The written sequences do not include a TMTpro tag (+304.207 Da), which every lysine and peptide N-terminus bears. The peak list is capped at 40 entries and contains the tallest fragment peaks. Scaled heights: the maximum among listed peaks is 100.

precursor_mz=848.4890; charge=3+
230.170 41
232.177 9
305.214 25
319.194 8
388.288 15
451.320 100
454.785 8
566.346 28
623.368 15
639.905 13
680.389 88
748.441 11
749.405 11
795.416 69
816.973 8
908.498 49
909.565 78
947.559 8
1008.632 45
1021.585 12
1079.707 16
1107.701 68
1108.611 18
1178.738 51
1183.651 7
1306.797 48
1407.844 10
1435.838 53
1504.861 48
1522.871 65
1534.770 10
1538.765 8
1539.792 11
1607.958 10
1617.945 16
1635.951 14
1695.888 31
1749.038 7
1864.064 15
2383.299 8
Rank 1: GKDVVAQESLLDGGN[Deamidated]K
How sure: 99%
PTMs: deamidation on N15; Chemical formula: C92[13C]21H190N22[15N]6O36; Theoretical neutral mass: 2542.4424 Da; Error: +1.1 ppm; Backbone bonds with an ion: 13 of 15; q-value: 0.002; Protein match: Agrin (Agrn, M0QWP1); Protein positions: 78-93; Stretches of unproven order: G1-D3
Identified fragments:
451.320 y1
566.346 y2
623.368 y3
680.389 y4
795.416 y5
908.498 y6
1021.585 y7
1108.611 y8
909.565 b3
1008.632 b4
1107.701 b5
1178.738 b6
1306.797 b7
1435.838 b8
1522.871 b9
1635.951 b10
1749.038 b11
1864.064 b12
1504.861 b9-H2O
1617.945 b10-H2O
1079.707 a5
1407.844 a8
1607.958 a10
305.214 whole tag

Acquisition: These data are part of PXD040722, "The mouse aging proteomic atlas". Organism: Mus musculus. Protein cleavage by trypsin. Instrument for these spectra: Orbitrap Fusion Lumos.